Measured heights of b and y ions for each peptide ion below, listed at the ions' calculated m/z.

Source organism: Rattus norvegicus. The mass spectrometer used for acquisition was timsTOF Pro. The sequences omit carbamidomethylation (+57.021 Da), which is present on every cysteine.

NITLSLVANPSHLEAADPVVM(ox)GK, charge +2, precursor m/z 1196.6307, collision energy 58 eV
<peaks>
329.1819=80 "b3+"
642.3821=81 "b6+"
646.3593=57 "y6+"
741.4505=100 "b7+"
903.4604=42 "y9+"
926.5306=33 "b9+"
</peaks>

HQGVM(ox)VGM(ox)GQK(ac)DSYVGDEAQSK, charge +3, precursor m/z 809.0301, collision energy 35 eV
<peaks>
234.1448=45 "y2+"
266.1248=34 "b2+"
362.2034=27 "y3+"
363.1736=6 "b7++"
422.2146=15 "b4+"
433.2405=25 "y4+"
436.6913=49 "b8++"
465.2020=27 "b9++"
498.7353=34 "y9++"
529.2313=27 "b10++"
542.2513=21 "y10++"
562.2831=20 "y5+"
569.2501=39 "b5+"
614.2841=63 "b11++"
668.3185=24 "b6+"
671.7975=32 "b12++"
677.3101=19 "y6+"
684.8175=39 "y12++"
715.3136=34 "b13++"
725.3399=28 "b7+"
734.3315=100 "y7+"
748.8468=31 "y13++"
777.3575=17 "y14++"
796.8452=25 "b14++"
833.4000=61 "y8+"
846.3795=31 "b15++"
872.3753=6 "b8+"
874.8902=34 "b16++"
879.3860=21 "y16++"
928.9202=27 "y17++"
929.3968=28 "b9+"
932.4036=15 "b17++"
996.4633=22 "y9+"
996.9249=27 "b18++"
1002.4379=29 "y18++"
1032.4435=17 "b19++"
1057.4553=21 "b10+"
1083.4952=10 "y10+"
1096.4728=22 "b20++"
1198.5222=11 "y11+"
1227.5609=4 "b11+"
1342.5879=12 "b12+"
1368.6278=14 "y12+"
</peaks>

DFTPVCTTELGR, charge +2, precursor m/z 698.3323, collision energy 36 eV
<peaks>
263.1026=53 "b2+"
364.1503=33 "b3+"
461.2031=48 "b4+"
560.2715=53 "b5+"
575.3148=100 "y5+"
676.3624=36 "y6+"
836.3931=20 "y7+"
935.4615=23 "y8+"
1032.5143=76 "y9+"
1133.5619=50 "y10+"
</peaks>

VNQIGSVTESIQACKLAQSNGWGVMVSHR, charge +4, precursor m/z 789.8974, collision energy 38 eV
<peaks>
214.1186=15 "b2+"
315.1630=37 "y5++"
342.1772=100 "b3+"
393.2080=48 "y7++"
399.2099=33 "y3+"
455.2613=28 "b4+"
498.2783=39 "y4+"
512.2827=23 "b5+"
514.7584=61 "y9++"
571.7798=20 "y10++"
599.3148=40 "b6+"
629.3188=43 "y5+"
679.3251=50 "y12++"
698.3832=24 "b7+"
728.3872=32 "y6+"
785.4087=39 "y7+"
799.4308=4 "b8+"
864.9511=50 "b16++"
900.4697=19 "b17++"
971.4880=17 "y8+"
1014.9964=28 "y18++"
1015.5055=29 "b10+"
1028.5094=32 "y9+"
1071.5385=27 "y19++"
1115.0544=20 "y20++"
1142.5524=10 "y10+"
1229.5844=11 "y11+"
1230.0996=32 "y22++"
</peaks>

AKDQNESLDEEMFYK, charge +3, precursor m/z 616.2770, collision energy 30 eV
<peaks>
310.1761=34 "y2+"
343.6588=42 "b6++"
387.1748=56 "b7++"
457.2445=37 "y3+"
481.2022=99 "y7++"
537.7443=43 "y8++"
557.2678=43 "b5+"
565.7516=53 "b10++"
588.2850=83 "y4+"
686.3104=31 "b6+"
717.3276=47 "y5+"
773.3424=100 "b7+"
846.3702=37 "y6+"
886.4265=32 "b8+"
888.3932=11 "y14++"
961.3972=58 "y7+"
1001.4534=35 "b9+"
1074.4812=20 "y8+"
1130.4960=5 "b10+"
1259.5386=23 "b11+"
</peaks>

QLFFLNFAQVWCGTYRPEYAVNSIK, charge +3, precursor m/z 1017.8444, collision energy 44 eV
<peaks>
347.2289=85 "y3+"
536.2867=100 "b4+"
649.3708=38 "b5+"
829.4037=94 "y14++"
910.4822=22 "b7+"
922.4434=75 "y15++"
971.9777=69 "y16++"
981.5193=44 "b8+"
1016.4985=39 "b16++"
1036.0070=70 "y17++"
1071.5255=100 "y18++"
1145.0597=68 "y19++"
1202.0812=57 "y20++"
1208.6462=41 "b10+"
1258.6232=92 "y21++"
1332.1573=55 "y22++"
1405.6917=11 "y23++"
</peaks>

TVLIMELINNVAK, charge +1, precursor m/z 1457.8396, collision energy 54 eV
<peaks>
427.2915=67 "b4+"
431.2613=84 "y4+"
545.3042=97 "y5+"
558.3320=84 "b5+"
658.3882=63 "y6+"
771.4723=80 "y7+"
800.4586=41 "b7+"
900.5149=32 "y8+"
1027.5856=73 "b9+"
1031.5554=100 "y9+"
1141.6285=52 "b10+"
1144.6394=87 "y10+"
1240.6970=39 "b11+"
</peaks>

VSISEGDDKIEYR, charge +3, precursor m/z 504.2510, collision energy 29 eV
<peaks>
467.2249=69 "y3+"
469.7325=81 "y7++"
498.2433=94 "y8++"
580.3090=10 "y4+"
606.2806=73 "y10++"
662.8226=100 "y11++"
706.3386=76 "y12++"
708.4039=59 "y5+"
823.4308=43 "y6+"
995.4792=47 "y8+"
1124.5219=41 "y9+"
1211.5538=34 "y10+"
</peaks>